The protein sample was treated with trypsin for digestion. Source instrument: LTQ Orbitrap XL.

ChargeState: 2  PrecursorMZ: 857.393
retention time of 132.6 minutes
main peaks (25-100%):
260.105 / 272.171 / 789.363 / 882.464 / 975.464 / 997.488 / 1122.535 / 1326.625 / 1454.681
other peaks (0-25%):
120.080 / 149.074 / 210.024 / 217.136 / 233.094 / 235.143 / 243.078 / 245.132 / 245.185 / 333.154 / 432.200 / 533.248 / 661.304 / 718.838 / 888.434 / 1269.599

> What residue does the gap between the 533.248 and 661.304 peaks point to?
It works out to 128.056, which fits glutamine (Q) (residue mass 128.059).

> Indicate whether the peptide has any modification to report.
Yes; carbamidomethylation on C12.

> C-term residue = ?
Arginine [R].

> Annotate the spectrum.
{"y2": 272.17, "y3": 432.20, "y4": 533.25, "y5": 661.30, "y6": 789.36, "y7": 888.43, "y8": 975.46, "y9": 1122.54, "y10": 1269.60, "y11": 1326.63, "y12": 1454.68, "b2": 260.11, "y12-18^2": 718.84, "b2-17": 243.08, "internal-QGF": 333.15, "F immonium": 120.08}

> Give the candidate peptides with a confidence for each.
1. MQQGFFSVQQTC[Carbamidomethyl]PR (prob. 99%)

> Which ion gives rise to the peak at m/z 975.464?
m/z 975.464 = y8; the last 8 residues (SVQQTCPR), charge 1+.